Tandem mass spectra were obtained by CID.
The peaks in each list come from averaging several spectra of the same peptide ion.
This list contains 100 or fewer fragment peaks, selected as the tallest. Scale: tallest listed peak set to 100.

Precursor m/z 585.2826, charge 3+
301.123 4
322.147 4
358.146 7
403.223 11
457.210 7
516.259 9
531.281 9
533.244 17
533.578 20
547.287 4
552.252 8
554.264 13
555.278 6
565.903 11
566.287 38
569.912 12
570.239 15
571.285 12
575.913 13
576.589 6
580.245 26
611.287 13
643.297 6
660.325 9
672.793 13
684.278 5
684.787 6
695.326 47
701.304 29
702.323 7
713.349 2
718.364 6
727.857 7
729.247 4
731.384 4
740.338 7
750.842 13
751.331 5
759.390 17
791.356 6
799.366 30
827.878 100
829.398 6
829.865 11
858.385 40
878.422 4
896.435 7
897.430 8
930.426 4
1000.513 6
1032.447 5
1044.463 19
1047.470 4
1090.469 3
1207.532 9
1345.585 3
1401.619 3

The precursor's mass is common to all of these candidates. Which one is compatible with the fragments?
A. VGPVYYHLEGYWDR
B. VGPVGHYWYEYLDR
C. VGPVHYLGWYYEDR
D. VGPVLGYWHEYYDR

Chosen: B (VGPVGHYWYEYLDR). Matched ions (b and y): 5 for A, 14 for B, 5 for C and 5 for D.

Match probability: 99%
Ion assignments:
301.123	int(HY)
358.146	int(GHY)
403.223	y3
457.210	int(VGHY)
533.244	y12 3+
533.578	y12 3+ 13C
547.287	b6
552.252	y13 3+
554.264	int(PVGHY)
566.287	y4
672.793	y9 2+
695.326	y5
701.304	y10 2+
740.338	int(PVGHYW)
750.842	y11 2+
751.331	y11 2+ 13C
799.366	y12 2+
827.878	y13 2+
858.385	y6
878.422	b8-H2O
896.435	b8
1044.463	y7
1207.532	y8
1401.619	y10